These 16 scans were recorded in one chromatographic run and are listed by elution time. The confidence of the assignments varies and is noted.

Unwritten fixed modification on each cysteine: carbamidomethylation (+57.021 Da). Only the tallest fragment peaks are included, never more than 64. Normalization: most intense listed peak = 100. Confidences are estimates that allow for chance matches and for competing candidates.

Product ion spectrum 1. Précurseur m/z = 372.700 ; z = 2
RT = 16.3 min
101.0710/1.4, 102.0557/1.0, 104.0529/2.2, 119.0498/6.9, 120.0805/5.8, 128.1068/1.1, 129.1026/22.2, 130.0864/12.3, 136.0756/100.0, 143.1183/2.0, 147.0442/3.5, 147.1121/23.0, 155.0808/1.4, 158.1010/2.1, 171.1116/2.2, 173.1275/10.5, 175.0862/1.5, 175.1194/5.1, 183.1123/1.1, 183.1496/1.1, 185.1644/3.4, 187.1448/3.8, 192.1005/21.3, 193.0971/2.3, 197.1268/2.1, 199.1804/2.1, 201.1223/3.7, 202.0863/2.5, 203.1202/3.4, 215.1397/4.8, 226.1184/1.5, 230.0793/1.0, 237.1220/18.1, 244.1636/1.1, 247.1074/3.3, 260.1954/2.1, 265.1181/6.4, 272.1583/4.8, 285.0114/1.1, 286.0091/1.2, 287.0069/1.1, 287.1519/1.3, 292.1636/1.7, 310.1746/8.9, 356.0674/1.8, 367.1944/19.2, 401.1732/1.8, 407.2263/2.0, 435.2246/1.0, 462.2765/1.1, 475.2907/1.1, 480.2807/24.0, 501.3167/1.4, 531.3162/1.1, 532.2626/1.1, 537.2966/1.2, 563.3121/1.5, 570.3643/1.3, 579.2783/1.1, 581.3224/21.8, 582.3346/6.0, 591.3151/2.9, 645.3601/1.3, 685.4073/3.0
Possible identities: none found

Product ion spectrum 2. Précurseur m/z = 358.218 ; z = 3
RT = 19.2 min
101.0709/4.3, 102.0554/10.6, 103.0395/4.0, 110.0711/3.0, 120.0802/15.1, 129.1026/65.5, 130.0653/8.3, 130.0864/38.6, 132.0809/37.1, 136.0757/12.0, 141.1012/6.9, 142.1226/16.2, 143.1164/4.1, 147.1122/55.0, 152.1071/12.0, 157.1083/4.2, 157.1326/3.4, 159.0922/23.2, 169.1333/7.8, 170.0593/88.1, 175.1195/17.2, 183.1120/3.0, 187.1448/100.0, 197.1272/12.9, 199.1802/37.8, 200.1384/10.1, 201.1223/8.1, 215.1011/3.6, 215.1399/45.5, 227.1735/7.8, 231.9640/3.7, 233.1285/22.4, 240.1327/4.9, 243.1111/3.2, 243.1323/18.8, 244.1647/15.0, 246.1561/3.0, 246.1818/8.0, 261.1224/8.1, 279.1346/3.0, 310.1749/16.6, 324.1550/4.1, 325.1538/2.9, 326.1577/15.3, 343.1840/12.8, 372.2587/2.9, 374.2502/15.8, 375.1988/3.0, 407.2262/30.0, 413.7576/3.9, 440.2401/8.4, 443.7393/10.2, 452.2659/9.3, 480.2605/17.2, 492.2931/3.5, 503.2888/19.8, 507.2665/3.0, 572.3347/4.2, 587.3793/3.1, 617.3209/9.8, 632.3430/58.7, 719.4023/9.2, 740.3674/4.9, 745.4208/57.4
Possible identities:
1. LTIIEEARK (moderate)
Labelled peaks: 102.0554 -> Imm-E; 129.1026 -> y1-H2O; 130.0864 -> y1-NH3; 147.1122 -> y1; 187.1448 -> a2; 197.1272 -> b2-H2O; 215.1399 -> b2; 374.2502 -> y3; 503.2888 -> y4; 632.3430 -> y5; 745.4208 -> y6

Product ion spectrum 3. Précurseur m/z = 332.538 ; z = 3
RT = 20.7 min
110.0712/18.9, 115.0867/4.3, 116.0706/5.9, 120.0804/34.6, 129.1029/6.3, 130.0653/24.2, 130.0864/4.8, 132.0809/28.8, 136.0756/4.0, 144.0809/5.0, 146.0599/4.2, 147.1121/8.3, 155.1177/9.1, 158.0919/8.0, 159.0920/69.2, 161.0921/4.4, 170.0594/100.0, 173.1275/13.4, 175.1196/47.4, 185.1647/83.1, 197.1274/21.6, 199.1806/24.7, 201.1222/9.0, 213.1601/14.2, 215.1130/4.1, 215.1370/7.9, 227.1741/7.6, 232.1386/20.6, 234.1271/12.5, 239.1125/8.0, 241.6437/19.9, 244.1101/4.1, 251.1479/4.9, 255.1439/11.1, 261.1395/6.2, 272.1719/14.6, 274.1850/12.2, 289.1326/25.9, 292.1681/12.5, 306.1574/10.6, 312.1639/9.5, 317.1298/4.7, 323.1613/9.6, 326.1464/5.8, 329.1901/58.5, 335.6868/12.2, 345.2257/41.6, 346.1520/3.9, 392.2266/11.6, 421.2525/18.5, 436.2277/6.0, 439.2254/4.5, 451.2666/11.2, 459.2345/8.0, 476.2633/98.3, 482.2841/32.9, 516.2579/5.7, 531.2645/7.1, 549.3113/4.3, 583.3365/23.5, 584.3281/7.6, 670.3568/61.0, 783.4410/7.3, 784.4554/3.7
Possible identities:
1. VILSTHLGR (strong)
Theoretical neutral mass: 994.5924 Da
Matched intensity: 36%
Cleavages seen: 7 of 8
Labelled peaks: 110.0712 -> Imm-H; 158.0919 -> y1-NH3; 175.1196 -> y1; 185.1647 -> a2; 213.1601 -> b2; 215.1130 -> y2-NH3; 232.1386 -> y2; 241.6437 -> y4++; 292.1681 -> y5++; 326.1464 -> internal STH; 335.6868 -> y6++; 345.2257 -> y3; 392.2266 -> y7++; 482.2841 -> y4; 583.3365 -> y5; 670.3568 -> y6; 783.4410 -> y7

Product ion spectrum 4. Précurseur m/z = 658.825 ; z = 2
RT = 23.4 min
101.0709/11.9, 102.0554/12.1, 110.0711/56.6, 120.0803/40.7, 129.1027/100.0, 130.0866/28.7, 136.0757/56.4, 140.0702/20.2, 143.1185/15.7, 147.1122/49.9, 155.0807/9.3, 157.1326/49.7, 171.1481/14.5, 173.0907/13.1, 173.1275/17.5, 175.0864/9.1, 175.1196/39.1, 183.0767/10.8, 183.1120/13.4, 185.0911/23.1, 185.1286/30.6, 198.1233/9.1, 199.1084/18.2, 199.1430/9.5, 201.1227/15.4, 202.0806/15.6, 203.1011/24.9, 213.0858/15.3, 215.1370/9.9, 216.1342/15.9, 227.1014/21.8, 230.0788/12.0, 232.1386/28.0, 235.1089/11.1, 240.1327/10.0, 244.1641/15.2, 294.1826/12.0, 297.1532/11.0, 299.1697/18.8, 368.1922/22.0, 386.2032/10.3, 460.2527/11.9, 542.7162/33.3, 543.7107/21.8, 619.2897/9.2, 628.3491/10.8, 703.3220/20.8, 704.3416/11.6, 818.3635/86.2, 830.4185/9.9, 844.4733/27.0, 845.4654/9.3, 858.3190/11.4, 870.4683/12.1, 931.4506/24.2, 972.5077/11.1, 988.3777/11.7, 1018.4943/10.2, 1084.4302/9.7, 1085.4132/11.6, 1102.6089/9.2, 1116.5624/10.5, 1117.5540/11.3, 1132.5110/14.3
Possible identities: no confident match

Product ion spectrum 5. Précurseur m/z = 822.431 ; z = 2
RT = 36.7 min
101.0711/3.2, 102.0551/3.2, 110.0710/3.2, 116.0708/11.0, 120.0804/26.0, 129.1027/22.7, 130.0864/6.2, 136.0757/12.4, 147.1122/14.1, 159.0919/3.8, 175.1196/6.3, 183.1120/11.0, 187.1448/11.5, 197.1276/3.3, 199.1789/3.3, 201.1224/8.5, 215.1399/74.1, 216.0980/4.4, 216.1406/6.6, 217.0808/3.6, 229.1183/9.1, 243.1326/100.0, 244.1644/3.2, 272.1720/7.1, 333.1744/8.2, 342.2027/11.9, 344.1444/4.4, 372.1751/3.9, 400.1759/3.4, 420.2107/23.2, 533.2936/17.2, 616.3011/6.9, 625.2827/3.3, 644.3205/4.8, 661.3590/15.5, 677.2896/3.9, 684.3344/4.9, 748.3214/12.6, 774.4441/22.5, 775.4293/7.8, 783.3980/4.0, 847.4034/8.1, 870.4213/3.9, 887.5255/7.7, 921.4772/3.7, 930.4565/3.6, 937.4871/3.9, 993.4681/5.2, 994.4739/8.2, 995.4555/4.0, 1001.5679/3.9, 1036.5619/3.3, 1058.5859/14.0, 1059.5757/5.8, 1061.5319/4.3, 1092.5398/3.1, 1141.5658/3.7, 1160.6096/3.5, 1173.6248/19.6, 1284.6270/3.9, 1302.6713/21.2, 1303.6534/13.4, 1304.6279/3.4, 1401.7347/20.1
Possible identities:
1. LEVDNGESDIRRLK (very weak)
Labelled peaks: 102.0551 -> Imm-E; 129.1027 -> y1-H2O; 130.0864 -> y1-NH3; 147.1122 -> y1; 215.1399 -> a2; 216.1406 -> a2 isotope; 243.1326 -> b2; 342.2027 -> b3; 344.1444 -> internal EVD; 684.3344 -> b12-NH3++; 1302.6713 -> y11; 1401.7347 -> y12

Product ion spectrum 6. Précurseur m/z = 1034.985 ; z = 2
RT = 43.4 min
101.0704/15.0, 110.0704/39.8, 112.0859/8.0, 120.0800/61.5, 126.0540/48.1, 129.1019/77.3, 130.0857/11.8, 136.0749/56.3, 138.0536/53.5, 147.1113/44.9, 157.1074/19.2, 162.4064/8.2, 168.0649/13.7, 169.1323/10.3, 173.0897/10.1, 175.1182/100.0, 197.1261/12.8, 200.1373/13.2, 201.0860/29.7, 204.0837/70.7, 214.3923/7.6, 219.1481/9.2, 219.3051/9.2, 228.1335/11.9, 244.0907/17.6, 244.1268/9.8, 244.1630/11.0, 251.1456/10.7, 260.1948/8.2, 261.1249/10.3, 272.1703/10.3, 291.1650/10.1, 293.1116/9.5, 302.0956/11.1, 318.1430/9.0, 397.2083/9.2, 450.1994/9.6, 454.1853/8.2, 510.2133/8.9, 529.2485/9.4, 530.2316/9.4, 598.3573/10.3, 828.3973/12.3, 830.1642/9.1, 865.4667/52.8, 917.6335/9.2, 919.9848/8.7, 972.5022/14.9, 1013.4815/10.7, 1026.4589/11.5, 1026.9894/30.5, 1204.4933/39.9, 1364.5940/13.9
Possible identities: not identified

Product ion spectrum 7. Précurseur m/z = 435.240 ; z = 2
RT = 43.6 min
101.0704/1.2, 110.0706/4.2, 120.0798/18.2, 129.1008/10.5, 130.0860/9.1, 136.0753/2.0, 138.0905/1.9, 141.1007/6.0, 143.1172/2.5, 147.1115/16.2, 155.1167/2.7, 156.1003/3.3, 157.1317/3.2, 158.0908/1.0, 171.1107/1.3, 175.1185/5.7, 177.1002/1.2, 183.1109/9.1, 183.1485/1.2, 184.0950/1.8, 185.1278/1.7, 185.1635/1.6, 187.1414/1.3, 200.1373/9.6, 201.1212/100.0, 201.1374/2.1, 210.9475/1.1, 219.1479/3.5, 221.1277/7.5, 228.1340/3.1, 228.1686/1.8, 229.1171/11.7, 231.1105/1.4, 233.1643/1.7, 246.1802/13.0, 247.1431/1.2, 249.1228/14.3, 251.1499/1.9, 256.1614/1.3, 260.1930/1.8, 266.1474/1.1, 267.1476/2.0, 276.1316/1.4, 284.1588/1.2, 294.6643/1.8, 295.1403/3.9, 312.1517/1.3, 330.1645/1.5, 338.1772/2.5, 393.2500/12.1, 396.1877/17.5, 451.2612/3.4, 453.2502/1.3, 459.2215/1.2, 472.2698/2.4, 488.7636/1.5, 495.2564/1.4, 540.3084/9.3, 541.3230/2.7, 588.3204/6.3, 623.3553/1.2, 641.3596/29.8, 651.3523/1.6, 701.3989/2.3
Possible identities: no confident match

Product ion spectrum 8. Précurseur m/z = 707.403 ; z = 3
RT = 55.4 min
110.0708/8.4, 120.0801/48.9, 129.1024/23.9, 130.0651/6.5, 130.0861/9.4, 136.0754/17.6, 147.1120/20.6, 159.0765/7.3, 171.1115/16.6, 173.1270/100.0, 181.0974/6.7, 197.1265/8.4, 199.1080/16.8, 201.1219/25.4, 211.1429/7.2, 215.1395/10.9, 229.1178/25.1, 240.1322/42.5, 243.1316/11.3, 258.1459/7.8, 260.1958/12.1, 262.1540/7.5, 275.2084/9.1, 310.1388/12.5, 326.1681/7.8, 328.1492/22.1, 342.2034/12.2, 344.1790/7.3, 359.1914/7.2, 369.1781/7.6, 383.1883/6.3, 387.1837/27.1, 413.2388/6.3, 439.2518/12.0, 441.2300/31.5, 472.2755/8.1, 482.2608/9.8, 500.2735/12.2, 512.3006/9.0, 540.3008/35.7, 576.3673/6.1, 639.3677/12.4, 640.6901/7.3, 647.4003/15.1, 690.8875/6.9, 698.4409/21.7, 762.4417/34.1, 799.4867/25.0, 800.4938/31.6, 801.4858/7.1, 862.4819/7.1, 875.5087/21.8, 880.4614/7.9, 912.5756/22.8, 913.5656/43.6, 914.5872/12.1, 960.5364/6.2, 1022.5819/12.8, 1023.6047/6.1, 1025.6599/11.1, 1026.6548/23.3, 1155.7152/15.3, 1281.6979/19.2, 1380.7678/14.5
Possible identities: unknown
Some peaks fit a peptide that may have been co-isolated: GTVEIITPVELIK (2+, m/z 706.42): 147.1120 -> y1; 159.0765 -> b2; 258.1459 -> b3; 260.1958 -> y2; 500.2735 -> b5; 698.4409 -> y6; 799.4867 -> y7; 912.5756 -> y8; 1025.6599 -> y9

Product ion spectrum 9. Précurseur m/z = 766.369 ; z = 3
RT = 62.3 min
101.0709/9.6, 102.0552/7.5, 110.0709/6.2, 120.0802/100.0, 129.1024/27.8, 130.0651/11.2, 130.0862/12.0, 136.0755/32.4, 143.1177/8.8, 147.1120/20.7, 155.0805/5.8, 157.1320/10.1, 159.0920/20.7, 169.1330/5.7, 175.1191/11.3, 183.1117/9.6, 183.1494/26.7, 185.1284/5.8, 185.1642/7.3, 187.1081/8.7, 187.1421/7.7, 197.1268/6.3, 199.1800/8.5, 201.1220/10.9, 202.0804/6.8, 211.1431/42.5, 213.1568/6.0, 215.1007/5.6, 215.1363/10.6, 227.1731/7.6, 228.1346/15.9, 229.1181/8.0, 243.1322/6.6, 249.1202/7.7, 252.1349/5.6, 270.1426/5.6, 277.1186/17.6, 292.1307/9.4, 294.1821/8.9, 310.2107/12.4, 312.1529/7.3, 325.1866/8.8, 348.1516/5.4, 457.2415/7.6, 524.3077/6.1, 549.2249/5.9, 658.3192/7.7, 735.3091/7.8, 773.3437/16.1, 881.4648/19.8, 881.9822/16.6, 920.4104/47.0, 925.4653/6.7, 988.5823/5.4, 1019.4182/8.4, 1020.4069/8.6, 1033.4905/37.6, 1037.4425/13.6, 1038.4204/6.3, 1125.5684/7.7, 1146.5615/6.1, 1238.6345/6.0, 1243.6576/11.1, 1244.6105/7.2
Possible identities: no reliable match

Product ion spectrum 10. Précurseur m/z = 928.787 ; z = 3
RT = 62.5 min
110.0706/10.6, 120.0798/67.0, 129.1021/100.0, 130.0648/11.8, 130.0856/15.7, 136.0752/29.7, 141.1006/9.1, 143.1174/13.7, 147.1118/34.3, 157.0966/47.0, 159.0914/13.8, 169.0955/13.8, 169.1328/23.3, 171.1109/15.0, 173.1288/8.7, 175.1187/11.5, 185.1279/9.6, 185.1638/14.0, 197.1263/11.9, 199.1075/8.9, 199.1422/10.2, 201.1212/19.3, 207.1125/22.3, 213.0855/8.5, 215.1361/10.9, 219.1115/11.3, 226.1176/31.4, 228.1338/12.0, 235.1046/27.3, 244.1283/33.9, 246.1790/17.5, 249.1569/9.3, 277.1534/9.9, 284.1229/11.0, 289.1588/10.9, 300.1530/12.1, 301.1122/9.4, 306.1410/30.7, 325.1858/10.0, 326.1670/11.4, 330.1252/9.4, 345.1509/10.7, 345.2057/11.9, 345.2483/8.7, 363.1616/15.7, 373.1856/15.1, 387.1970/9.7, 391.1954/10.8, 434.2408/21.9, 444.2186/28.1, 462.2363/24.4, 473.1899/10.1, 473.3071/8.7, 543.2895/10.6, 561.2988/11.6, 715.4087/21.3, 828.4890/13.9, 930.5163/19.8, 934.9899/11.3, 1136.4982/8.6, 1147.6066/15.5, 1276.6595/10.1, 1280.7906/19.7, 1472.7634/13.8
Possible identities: no confident match

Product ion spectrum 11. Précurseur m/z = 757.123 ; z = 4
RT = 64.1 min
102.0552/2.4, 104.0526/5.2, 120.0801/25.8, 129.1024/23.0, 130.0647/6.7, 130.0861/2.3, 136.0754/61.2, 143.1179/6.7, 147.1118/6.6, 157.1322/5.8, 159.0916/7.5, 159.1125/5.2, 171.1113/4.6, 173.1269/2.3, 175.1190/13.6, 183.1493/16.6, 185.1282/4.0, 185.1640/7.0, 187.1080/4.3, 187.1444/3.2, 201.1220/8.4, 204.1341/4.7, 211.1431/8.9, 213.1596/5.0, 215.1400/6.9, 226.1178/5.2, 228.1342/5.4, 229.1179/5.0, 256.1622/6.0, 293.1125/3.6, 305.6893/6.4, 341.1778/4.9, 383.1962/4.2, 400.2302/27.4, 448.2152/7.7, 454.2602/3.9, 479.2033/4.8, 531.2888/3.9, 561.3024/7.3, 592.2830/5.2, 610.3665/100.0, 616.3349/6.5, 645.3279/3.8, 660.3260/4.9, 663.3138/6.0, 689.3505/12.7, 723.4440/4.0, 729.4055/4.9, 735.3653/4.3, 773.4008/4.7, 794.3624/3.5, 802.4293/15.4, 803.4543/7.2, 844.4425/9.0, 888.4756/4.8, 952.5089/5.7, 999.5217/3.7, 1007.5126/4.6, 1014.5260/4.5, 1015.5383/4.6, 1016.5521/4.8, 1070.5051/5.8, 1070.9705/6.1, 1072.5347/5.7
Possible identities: unknown

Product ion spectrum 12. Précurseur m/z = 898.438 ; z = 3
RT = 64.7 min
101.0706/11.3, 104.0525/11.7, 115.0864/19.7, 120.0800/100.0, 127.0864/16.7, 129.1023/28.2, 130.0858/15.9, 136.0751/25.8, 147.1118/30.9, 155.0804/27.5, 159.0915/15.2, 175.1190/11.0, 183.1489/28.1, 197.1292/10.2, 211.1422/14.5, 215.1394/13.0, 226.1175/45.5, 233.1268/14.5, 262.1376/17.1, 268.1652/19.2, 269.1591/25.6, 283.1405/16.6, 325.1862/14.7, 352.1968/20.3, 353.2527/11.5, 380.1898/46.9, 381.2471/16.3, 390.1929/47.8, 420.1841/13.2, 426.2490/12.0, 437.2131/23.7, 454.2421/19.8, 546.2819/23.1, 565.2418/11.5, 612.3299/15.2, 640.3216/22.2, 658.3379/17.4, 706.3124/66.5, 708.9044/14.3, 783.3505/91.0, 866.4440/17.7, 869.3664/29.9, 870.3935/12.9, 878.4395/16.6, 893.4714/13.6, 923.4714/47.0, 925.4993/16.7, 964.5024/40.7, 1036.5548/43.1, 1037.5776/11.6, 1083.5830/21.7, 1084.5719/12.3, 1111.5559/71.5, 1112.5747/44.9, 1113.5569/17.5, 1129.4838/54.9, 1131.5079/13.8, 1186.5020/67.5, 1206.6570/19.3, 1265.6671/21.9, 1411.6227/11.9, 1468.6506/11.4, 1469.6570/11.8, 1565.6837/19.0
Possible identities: none found

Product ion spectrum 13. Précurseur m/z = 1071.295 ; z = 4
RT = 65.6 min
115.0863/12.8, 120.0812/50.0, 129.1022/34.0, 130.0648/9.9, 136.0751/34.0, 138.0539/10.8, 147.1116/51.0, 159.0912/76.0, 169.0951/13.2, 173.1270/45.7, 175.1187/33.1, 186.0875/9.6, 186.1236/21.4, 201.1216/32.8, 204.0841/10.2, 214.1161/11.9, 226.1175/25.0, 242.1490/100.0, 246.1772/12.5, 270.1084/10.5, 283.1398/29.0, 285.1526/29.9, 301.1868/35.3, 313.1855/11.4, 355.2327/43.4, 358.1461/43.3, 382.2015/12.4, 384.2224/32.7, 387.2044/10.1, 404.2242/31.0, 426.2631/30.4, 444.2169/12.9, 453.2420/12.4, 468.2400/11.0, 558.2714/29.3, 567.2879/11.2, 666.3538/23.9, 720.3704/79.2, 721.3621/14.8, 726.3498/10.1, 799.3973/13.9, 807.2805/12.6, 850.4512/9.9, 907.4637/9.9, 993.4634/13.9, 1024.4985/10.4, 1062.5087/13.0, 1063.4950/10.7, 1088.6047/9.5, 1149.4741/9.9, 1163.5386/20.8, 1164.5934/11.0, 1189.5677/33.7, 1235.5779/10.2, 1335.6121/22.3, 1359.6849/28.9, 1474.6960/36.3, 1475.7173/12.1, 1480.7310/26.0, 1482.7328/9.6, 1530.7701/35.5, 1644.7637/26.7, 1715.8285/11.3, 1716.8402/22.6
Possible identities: no peptide assigned

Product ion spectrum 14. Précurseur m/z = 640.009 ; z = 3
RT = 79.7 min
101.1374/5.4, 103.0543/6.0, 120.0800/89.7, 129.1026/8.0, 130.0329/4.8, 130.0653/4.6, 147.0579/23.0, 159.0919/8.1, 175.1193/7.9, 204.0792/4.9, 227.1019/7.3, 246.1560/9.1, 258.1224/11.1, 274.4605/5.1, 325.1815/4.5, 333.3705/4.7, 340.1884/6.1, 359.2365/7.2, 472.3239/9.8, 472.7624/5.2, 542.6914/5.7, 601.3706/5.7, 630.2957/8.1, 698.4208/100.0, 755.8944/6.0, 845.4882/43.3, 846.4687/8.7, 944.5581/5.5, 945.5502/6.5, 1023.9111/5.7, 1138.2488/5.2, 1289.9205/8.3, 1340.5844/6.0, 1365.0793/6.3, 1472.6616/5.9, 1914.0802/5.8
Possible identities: unknown

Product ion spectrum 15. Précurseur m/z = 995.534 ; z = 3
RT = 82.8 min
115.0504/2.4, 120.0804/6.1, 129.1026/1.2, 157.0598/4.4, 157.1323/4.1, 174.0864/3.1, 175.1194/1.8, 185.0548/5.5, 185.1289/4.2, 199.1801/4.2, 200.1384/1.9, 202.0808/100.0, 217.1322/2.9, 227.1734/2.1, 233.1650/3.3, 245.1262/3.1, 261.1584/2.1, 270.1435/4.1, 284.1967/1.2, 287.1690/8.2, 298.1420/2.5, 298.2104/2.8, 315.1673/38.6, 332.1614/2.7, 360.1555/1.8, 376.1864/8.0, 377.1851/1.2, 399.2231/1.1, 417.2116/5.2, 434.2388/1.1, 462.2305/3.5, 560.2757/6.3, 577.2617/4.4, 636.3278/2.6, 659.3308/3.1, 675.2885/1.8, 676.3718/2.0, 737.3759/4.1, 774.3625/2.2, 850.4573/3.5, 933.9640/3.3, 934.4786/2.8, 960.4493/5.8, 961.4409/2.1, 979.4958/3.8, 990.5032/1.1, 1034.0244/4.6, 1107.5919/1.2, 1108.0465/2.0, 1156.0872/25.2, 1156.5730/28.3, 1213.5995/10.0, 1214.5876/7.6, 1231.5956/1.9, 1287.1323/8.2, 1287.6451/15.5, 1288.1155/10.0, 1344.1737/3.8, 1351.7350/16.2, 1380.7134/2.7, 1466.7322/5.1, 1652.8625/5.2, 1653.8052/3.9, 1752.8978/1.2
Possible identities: unidentified

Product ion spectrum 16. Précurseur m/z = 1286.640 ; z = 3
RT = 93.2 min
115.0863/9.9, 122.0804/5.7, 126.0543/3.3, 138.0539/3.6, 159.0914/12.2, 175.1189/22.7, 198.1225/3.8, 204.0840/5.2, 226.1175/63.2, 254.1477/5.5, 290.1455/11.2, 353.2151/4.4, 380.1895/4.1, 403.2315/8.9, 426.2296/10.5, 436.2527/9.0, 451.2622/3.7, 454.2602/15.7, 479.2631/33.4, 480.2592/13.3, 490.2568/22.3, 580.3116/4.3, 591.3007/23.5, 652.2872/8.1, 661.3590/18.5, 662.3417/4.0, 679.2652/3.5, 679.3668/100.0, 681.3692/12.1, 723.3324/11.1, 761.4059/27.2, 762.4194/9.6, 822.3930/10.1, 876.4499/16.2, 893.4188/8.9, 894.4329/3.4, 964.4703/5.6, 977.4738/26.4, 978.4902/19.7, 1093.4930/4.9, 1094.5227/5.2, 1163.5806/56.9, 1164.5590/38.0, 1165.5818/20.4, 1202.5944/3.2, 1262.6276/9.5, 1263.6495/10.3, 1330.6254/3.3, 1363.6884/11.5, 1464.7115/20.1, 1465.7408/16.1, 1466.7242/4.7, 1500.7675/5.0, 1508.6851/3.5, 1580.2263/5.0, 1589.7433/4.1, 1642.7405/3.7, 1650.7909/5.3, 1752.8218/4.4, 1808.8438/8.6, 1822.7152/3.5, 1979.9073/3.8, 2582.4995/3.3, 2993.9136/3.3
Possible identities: no reliable match

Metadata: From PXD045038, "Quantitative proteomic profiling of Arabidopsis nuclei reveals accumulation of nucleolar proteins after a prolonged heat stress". Origin (species): Arabidopsis thaliana. Conditions of this sample: strain: Col-0; material: seedling nuclei; time: 15-day-old seedlings; medium: MS medium with 1% sucrose; extract: nuclear protein extract. Enzyme: trypsin. Instrument used: Q Exactive Plus.